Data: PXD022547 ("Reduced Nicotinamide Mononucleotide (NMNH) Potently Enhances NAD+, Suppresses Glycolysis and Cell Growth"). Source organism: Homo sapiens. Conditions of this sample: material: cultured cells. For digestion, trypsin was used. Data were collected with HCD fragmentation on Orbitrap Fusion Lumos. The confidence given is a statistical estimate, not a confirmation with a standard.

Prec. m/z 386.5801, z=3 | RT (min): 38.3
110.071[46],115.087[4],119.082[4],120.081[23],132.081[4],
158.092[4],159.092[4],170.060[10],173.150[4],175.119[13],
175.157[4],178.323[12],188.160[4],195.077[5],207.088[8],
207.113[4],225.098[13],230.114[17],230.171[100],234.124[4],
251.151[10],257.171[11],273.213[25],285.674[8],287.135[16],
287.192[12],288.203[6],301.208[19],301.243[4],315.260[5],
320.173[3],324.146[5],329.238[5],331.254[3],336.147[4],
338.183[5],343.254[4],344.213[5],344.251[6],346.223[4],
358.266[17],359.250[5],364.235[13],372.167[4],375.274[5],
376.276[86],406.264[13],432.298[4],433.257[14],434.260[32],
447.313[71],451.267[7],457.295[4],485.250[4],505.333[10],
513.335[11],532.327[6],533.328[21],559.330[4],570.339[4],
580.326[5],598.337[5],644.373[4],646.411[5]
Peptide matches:
1) LLHSFLAK(+229.16): confident, 98%
PTMs: a TMT 6/10/11-plex tag on K8; Formula: C53[13C]4H93N12[15N]O12; Calculated mass: 1156.7171 Da; Matched intensity: 52%; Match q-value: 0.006; Protein's organism: Homo sapiens; Residues whose order the peaks leave open: L1-H3
Peak labels:
110.071[46] [H immonium],115.087[4] [unassigned],119.082[4] [unassigned],120.081[23] [F immonium],132.081[4] [unassigned],
158.092[4] [unassigned],159.092[4] [unassigned],170.060[10] [unassigned],173.150[4] [unassigned],175.119[13] [unassigned],
175.157[4] [unassigned],178.323[12] [unassigned],188.160[4] [unassigned],195.077[5] [unassigned],207.088[8] [unassigned],
207.113[4] [unassigned],225.098[13] [unassigned],230.114[17] [unassigned],230.171[100] [cleaved tag],234.124[4] [unassigned],
251.151[10] [unassigned],257.171[11] [unassigned],273.213[25] [unassigned],285.674[8] [unassigned],287.135[16] [unassigned],
287.192[12] [unassigned],288.203[6] [unassigned],301.208[19] [unassigned],301.243[4] [unassigned],315.260[5] [unassigned],
320.173[3] [internal LHS-H2O],324.146[5] [unassigned],329.238[5] [unassigned],331.254[3] [unassigned],336.147[4] [unassigned],
338.183[5] [internal LHS],343.254[4] [unassigned],344.213[5] [unassigned],344.251[6] [unassigned],346.223[4] [b3-H2O],
358.266[17] [y1-H2O],359.250[5] [y1-NH3],364.235[13] [b3],372.167[4] [internal HSF],375.274[5] [unassigned],
376.276[86] [y1],406.264[13] [unassigned],432.298[4] [unassigned],433.257[14] [b4-H2O],434.260[32] [unassigned],
447.313[71] [y2],451.267[7] [b4],457.295[4] [unassigned],485.250[4] [internal LHSF],505.333[10] [unassigned],
513.335[11] [unassigned],532.327[6] [unassigned],533.328[21] [unassigned],559.330[4] [unassigned],570.339[4] [a5],
580.326[5] [b5-H2O],598.337[5] [b5],644.373[4] [unassigned],646.411[5] [unassigned]